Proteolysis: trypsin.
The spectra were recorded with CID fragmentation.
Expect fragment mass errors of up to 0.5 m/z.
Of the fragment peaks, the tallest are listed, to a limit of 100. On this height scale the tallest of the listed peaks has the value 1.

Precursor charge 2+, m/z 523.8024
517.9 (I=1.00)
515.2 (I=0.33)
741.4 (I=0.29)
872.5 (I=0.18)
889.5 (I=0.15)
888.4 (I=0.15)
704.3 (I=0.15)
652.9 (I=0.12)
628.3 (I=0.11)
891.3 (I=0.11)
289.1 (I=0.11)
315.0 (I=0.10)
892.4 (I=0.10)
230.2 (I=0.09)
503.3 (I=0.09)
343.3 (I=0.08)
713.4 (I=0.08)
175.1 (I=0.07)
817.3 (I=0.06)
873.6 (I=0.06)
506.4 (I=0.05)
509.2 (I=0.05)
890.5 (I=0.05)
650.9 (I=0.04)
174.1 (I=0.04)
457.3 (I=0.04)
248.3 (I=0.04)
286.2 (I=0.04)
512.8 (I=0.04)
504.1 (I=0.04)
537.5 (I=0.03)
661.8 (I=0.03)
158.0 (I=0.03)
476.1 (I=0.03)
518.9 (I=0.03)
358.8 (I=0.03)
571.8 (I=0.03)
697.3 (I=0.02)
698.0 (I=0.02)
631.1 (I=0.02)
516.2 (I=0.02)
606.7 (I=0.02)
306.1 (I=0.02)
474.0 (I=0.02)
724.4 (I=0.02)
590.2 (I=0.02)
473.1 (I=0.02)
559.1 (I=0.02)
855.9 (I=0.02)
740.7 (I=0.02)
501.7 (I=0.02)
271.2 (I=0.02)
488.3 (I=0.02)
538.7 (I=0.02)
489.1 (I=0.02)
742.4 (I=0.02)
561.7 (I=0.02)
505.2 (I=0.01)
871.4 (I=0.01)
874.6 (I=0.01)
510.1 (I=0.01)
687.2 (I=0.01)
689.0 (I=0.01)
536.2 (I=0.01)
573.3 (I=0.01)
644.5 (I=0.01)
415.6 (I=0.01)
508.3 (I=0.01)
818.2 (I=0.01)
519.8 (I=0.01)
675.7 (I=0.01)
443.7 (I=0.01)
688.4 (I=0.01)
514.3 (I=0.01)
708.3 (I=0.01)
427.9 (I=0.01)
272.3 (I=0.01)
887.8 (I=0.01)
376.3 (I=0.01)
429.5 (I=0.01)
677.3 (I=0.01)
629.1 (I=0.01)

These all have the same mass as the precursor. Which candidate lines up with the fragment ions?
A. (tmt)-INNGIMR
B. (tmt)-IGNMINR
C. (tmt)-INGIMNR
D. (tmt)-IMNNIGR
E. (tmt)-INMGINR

(tmt)-INNGIMR, listed as A. Matched ions (b and y): 11 for A, 6 for B, 8 for C, 7 for D and 8 for E.

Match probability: 95%
Ion assignments: 158.0 = y1-NH3, 175.1 = y1, 289.1 = y2-NH3, 306.1 = y2, 343.3 = b1, 457.3 = b2, 515.2 = precursor-H2O 2+, 628.3 = b4, 629.1 = b4 13C, 704.3 = y6, 713.4 = a5, 741.4 = b5, 742.4 = b5 13C, 872.5 = b6, 873.6 = b6 13C